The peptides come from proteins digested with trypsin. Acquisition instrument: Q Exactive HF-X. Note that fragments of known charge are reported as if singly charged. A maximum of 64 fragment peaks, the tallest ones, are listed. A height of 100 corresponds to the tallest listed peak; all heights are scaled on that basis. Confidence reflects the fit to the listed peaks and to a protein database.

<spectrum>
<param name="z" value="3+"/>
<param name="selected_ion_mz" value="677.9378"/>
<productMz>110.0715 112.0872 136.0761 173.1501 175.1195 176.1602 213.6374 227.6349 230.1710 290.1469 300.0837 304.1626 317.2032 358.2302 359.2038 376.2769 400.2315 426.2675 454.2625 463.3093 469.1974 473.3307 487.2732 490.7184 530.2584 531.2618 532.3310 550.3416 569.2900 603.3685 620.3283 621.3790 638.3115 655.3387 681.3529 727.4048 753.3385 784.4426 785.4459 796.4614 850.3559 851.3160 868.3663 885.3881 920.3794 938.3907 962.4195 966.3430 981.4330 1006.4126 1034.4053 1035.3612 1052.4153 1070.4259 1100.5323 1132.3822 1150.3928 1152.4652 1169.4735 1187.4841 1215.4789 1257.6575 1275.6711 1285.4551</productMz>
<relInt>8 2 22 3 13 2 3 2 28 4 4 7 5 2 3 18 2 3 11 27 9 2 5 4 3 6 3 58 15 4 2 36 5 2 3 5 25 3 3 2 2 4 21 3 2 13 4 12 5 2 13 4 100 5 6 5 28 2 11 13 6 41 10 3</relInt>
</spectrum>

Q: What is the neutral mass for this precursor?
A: 2030.792 Da; that is (m/z − 1.00728) times 3.

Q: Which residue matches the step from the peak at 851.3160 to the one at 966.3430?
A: Gap of 115.0270 observed, consistent with residue mass 115.0269 for aspartate (D).

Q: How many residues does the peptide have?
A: Residues: 13.

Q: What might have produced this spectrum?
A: (tmt)-SHDS(ph)DDS(ph)DYASSK(tmt) - high

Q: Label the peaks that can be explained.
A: 110.0715 (Imm-H); 136.0761 (Imm-Y); 227.6349 (b2^2+); 230.1710 (tag ion); 317.2032 (b1); 376.2769 (y1); 426.2675 (a2); 454.2625 (b2); 463.3093 (y2); 532.3310 (y3-H2O); 550.3416 (y3); 569.2900 (b3); 603.3685 (y4-H2O); 621.3790 (y4); 638.3115 (b4-H3PO4); 753.3385 (b5-H3PO4); 784.4426 (y5); 851.3160 (b5); 868.3663 (b6-H3PO4); 966.3430 (b6); 1035.3612 (b7-H3PO4); 1150.3928 (b8-H3PO4)

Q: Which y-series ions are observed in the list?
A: y1, y2, y3, y4 and y5.

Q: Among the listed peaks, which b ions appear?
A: b1, b2, b3, b5 and b6.